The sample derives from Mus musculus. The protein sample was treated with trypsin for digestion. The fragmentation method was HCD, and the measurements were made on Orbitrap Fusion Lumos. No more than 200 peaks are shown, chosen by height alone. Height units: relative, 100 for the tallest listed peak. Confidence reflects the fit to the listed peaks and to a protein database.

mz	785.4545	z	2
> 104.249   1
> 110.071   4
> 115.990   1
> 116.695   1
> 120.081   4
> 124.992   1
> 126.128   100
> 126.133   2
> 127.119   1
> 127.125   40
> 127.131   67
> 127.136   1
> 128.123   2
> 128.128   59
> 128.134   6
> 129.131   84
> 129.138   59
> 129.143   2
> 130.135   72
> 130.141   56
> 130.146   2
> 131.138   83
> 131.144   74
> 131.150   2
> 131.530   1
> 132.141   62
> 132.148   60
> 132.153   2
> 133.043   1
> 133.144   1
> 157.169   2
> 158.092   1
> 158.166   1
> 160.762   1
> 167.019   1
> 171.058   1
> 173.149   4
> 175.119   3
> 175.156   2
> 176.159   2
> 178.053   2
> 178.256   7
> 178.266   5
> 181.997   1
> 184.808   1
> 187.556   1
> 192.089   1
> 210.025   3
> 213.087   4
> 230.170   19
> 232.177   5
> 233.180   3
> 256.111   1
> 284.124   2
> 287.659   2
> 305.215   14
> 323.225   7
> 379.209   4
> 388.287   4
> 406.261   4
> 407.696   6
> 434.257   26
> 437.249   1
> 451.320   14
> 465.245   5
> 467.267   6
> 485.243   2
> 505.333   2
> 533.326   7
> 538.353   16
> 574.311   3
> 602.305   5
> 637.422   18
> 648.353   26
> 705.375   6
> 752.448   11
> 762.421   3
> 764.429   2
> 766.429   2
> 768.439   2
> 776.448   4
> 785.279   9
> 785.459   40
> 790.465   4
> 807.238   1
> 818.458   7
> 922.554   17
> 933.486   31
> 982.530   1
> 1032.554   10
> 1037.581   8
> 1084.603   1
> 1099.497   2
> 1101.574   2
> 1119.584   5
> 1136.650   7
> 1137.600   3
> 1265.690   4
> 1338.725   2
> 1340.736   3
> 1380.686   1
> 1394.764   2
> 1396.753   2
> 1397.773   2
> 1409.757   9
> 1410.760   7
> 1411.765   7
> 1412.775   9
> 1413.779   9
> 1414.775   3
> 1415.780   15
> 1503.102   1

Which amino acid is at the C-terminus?
Lysine (K)

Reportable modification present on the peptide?
Yes (a TMTpro tag on the N-terminus and a TMTpro tag on K9).

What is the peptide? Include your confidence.
[+304.2071]-EVDGLDVSK[+304.2071] (0.99)

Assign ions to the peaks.
tag reporter at 126.128; tag reporter at 126.133; tag reporter at 127.119; tag reporter at 127.125; tag reporter at 127.131; tag reporter at 127.136; tag reporter at 128.123; tag reporter at 128.128; tag reporter at 128.134; tag reporter at 129.131; tag reporter at 129.138; tag reporter at 129.143; tag reporter at 130.135; tag reporter at 130.141; tag reporter at 130.146; tag reporter at 131.138; tag reporter at 131.144; tag reporter at 131.150; tag reporter at 132.141; tag reporter at 132.148; tag reporter at 132.153; tag reporter at 133.144; intact tag at 305.215; a1+ at 406.261; b1+ at 434.257; y1+ at 451.320; a2+ at 505.333; b2+ at 533.326; y2+ at 538.353; y3+ at 637.422; b3+ at 648.353; b4+ at 705.375; y4+ at 752.448; precursor-H2O++ at 776.448; precursor++ at 785.459; a5+ at 790.465; b5+ at 818.458; y6+ at 922.554; b6+ at 933.486; b7+ at 1032.554; y7+ at 1037.581; b8-H2O+ at 1101.574; b8+ at 1119.584; y8+ at 1136.650

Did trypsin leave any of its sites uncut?
None were missed.

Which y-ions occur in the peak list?
y1, y2, y3, y4, y6, y7 and y8.